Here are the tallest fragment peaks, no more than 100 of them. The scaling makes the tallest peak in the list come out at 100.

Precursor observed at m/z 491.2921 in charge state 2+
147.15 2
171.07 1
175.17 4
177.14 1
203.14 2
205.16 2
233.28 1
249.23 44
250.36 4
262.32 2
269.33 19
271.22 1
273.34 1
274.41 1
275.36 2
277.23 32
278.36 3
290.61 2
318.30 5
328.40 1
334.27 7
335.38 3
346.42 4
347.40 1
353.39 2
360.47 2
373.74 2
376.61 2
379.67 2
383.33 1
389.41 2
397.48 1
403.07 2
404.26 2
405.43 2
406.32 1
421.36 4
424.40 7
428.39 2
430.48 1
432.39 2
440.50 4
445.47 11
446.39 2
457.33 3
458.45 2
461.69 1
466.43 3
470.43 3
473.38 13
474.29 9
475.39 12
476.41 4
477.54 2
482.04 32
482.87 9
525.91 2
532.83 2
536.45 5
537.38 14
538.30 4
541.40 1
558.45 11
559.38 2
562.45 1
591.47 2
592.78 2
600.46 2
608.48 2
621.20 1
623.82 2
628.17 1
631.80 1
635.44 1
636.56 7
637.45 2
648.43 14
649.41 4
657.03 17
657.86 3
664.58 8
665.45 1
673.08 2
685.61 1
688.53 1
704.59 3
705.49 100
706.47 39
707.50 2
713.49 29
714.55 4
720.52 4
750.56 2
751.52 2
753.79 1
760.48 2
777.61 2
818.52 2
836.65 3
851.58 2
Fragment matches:
249.23	a2
277.23	b2
346.42	y3
424.40	b3
428.39	y4-NH3
445.47	y4
446.39	y4 iso1
482.04	prec-H2O++
537.38	b4
538.30	b4 iso1
558.45	y5
559.38	y5 iso1
636.56	b5
637.45	b5 iso1
705.49	y6
706.47	y6 iso1
Best candidate: YIFLVAQK, probability 99%
Modifications: none
Calculated mass: 980.5695 Da
Mass error: +0.1 ppm
Explained intensity: 52%
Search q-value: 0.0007
Observed mass: 980.570 Da

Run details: The study covers Bathymodiolus thermophilus and Bathymodiolus azoricus. Sample details: material: gill tissue. The peptides result from digestion with trypsin. Fragment masses are of low resolution, good to about 0.5 m/z.